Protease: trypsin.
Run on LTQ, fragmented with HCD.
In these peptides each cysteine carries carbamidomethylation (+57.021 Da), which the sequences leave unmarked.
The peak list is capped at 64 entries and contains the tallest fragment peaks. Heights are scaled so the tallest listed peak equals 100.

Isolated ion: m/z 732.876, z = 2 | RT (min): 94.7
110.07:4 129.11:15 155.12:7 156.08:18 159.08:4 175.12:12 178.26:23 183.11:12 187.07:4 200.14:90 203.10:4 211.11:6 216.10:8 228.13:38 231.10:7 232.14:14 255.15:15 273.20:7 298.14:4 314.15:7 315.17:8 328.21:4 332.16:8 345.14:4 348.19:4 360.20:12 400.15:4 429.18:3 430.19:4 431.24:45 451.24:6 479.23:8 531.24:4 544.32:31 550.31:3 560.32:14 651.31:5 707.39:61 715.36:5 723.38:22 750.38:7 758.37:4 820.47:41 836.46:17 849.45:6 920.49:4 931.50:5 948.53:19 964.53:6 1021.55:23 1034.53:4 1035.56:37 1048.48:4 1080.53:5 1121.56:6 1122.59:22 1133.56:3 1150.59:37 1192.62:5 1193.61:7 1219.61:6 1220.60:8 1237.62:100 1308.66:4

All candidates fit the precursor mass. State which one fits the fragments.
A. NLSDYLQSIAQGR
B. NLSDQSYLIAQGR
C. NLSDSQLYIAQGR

C. Matched b and y ions: 12 for A, 13 for B and 16 for C.

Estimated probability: 0.99
Identified fragments: 1237.62 y11; 200.14 a2; 707.39 y6; 431.24 y4; 820.47 y7; 228.13 b2; 1035.56 y9; 1150.59 y10; 544.32 y5; 948.53 y8; 232.14 y2; 175.12 y1; 360.20 y3; 315.17 b3; 216.10 SQ internal; 1220.60 y11-17; 211.11 b2-17; 1219.61 y11-18; 931.50 y8-17; 298.14 b3-17; 1034.53 b9; 758.37 b7; 430.19 b4; 348.19 YIA internal; 1133.56 y10-17